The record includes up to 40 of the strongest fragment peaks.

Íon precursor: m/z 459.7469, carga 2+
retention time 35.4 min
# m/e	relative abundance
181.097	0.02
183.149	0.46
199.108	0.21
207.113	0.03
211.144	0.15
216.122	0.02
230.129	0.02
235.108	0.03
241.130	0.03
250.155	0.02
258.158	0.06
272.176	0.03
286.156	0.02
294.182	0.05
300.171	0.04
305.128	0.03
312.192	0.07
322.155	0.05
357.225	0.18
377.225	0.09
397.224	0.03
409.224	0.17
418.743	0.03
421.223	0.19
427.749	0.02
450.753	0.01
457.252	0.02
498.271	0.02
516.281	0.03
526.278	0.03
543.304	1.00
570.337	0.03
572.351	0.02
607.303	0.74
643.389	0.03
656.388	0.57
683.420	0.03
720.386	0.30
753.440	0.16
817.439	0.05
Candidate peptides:
1. TPIWVM[Oxidation]R: firm
Modified residues: oxidation on M6 | Calculated mass: 917.4793 Da | Backbone bonds with an ion: 5 of 6 | Protein: Uroporphyrinogen decarboxylase (hemE, Q8KAW2) | Location: 19-25 | Protein's organism: Chlorobaculum tepidum | Measured neutral mass: 917.479 Da | Stretches of unproven order: M6-R7
Annotation: {"322.155": "y2", "421.223": "y3", "607.303": "y4", "720.386": "y5", "817.439": "y6", "409.224": "y6 2+", "199.108": "b2", "312.192": "b3", "498.271": "b4", "258.158": "y2-CH4SO", "305.128": "y2-NH3", "357.225": "y3-CH4SO", "543.304": "y4-CH4SO", "656.388": "y5-CH4SO", "753.440": "y6-CH4SO", "377.225": "y6-CH4SO 2+", "181.097": "b2-H2O", "294.182": "b3-H2O", "427.749": "precursor-CH4SO 2+", "397.224": "internal PIW"}

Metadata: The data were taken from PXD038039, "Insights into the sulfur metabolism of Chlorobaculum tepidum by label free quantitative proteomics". The sample under study is from Chlorobaculum tepidum TLS. The sample: material: extracellular sulfur globules; time: 20 hours post incubation. Digestion: trypsin. The peptide ions were fragmented by HCD.